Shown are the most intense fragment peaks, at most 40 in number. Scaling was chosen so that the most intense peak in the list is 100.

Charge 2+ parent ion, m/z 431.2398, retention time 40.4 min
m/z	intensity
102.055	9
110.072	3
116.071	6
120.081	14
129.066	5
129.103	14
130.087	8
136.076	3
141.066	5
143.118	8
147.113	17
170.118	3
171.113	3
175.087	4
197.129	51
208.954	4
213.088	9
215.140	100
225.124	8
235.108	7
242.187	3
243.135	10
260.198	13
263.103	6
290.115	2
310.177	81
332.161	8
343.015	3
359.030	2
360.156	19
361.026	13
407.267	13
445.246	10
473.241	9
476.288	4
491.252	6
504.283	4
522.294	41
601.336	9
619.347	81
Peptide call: ELPN(+0.98)FLK
Posterior probability: 0.99
PTMs: deamidation on N4 | Elemental formula: C41H64N8O12 | Mass error: +0.8 ppm | Matched intensity: 75% | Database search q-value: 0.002 | Measured neutral mass: 860.465 Da | Order not shown by the fragments: E1-L2
Peak annotations:
mz,ion
215.140,a(2)
310.177,y(5)++
619.347,y(5)
522.294,y(4)
360.156,int. PN(+0.98)F
147.113,y(1)
120.081,imm. F
129.103,y(1)-H2O
260.198,y(2)
407.267,y(3)
243.135,b(2)
213.088,int. PN(+0.98)
102.055,a(1)
473.241,int. LPN(+0.98)F
225.124,b(2)-H2O
130.087,y(1)-NH3
235.108,int. N(+0.98)F-CO
263.103,int. N(+0.98)F
504.283,y(4)-H2O
242.187,y(2)-H2O

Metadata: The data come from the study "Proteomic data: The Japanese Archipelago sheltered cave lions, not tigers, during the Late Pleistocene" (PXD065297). The sample: organism: Panthera tigris; material: bone; setting: modern museum specimen; extract: ammonium bicarbonate extraction, trypsin digestion. Proteins were proteolysed with trypsin. Fragmentation by HCD; spectra measured on Orbitrap Exploris 480.